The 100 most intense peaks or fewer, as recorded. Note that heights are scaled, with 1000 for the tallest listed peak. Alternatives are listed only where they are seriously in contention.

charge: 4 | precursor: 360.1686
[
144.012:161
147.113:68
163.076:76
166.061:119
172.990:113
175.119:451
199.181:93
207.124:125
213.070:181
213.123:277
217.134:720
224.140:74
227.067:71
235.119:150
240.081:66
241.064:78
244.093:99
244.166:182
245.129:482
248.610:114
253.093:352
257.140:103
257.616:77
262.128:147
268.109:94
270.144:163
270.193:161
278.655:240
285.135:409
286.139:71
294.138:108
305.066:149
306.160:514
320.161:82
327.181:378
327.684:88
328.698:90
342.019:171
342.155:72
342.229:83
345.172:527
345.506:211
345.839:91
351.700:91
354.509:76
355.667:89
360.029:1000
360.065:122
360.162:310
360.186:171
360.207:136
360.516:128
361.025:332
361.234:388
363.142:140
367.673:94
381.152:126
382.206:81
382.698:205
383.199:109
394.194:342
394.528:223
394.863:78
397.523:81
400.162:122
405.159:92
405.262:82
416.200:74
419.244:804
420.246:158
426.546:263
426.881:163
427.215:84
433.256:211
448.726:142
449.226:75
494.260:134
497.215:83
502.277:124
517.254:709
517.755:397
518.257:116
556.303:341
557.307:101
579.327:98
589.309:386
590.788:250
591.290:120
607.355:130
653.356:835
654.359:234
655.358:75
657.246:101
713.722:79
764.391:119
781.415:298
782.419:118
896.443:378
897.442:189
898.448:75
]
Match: C(+57.02)PFHDQPHLMR
How sure: very strong
Other candidates: nothing close
Calculated monoisotopic mass: 1436.6442 Da | Intensity explained: 64% | Backbone bonds with an ion: 10 of 10 | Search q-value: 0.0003 | Species: Mus musculus | Neutral mass: 1436.645 Da | Peptide ends: one end was not made by the enzyme | Order not shown by the fragments: none
Peak identities: 175.12 is y1 | 306.16 is y2 | 419.24 is y3 | 556.30 is y4 | 278.66 is y4(2+) | 653.36 is y5 | 327.18 is y5(2+) | 781.42 is y6 | 896.44 is y7 | 448.73 is y7(2+) | 517.25 is y8(2+) | 345.17 is y8(3+) | 590.79 is y9(2+) | 394.19 is y9(3+) | 426.55 is y10(3+) | 320.16 is y10(4+) | 405.16 is b3 | 657.25 is b5 | 270.14 is y4-17(2+) | 764.39 is y6-17 | 382.70 is y6-17(2+) | 240.08 is b2-18 | 355.67 is precursor-18(4+) | 207.12 is PH-28 internal | 217.13 is PF-28 internal | 235.12 is PH internal | 244.09 is DQ internal | 245.13 is PF internal | 253.09 is HD internal | 257.14 is FH-28 internal | 285.14 is FH internal | 381.15 is HDQ internal | 400.16 is FHD internal | 497.22 is PFHD internal | 286.14 is FH internal M+1 | 327.68 is y5(2+) M+1 | 345.51 is y8(3+) M+1 | 345.84 is y8(3+) M+2 | 383.20 is y6-17(2+) M+1 | 394.53 is y9(3+) M+1 | 394.86 is y9(3+) M+2 | 420.25 is y3 M+1 | 426.88 is y10(3+) M+1 | 427.22 is y10(3+) M+2 | 449.23 is y7(2+) M+1 | 517.76 is y8(2+) M+1 | 518.26 is y8(2+) M+2 | 557.31 is y4 M+1 | 591.29 is y9(2+) M+1 | 654.36 is y5 M+1 | 655.36 is y5 M+2 | 782.42 is y6 M+1 | 897.44 is y7 M+1 | 898.45 is y7 M+2

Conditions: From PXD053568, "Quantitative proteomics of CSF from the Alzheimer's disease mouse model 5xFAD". The specimen is from Mus musculus. Sample details: material: cerebrospinal fluid. The protein sample was treated with trypsin for digestion. Instrument: Q Exactive HF (fragmentation by HCD).